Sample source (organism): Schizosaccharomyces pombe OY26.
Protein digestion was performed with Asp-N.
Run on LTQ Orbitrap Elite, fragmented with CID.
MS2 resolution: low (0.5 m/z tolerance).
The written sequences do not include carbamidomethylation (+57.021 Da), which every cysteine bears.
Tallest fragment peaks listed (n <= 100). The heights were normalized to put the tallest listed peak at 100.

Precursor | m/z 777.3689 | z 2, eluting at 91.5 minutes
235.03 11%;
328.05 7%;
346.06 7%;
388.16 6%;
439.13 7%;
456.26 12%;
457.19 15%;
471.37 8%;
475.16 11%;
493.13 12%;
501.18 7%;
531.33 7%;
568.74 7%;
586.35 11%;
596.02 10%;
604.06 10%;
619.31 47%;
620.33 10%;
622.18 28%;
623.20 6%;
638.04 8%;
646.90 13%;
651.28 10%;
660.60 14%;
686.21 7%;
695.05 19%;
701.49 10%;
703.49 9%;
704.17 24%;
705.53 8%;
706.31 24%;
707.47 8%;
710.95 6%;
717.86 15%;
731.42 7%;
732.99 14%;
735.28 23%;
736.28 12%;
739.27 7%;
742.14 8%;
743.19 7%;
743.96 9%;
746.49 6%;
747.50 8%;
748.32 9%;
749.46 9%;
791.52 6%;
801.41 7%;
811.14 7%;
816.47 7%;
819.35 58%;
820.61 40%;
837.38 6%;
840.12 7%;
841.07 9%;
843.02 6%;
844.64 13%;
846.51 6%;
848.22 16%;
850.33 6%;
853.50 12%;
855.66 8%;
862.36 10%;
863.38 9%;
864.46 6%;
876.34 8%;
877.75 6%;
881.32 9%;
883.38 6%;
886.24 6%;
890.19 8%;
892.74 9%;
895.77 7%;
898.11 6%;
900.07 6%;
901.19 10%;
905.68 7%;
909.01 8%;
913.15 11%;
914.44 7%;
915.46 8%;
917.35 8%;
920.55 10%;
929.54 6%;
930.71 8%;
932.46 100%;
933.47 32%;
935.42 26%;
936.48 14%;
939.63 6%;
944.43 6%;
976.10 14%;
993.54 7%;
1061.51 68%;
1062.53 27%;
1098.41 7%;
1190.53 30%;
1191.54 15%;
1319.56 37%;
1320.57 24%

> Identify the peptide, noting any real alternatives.
DRIAYSLLEEESE (near certain)

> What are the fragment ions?
235.03 y2, 346.06 y3-H2O, 439.13 b4-NH3, 456.26 b4, 475.16 y4-H2O, 493.13 y4, 619.31 b5, 620.33 b5 isotope, 622.18 y5, 623.20 y5 isotope, 706.31 b6, 707.47 b6 isotope, 735.28 y6, 736.28 y6 isotope, 801.41 b7-H2O, 819.35 b7, 848.22 y7, 914.44 b8-H2O, 915.46 b8-NH3, 917.35 y8-H2O, 932.46 b8, 933.47 b8 isotope, 935.42 y8, 936.48 y8 isotope, 1061.51 b9, 1062.53 b9 isotope, 1098.41 y9, 1190.53 b10, 1191.54 b10 isotope, 1319.56 b11, 1320.57 b11 isotope

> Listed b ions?
b4, b5, b6, b7, b8, b9, b10 and b11.

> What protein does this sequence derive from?
Small ribosomal subunit protein eS19A (rps1901, P58234), residues 132 to 144.

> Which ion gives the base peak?
m/z 932.46 is identified as b8, representing the first 8 residues (DRIAYSLL), charge 1+.

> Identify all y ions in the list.
y2, y4, y5, y6, y7, y8 and y9.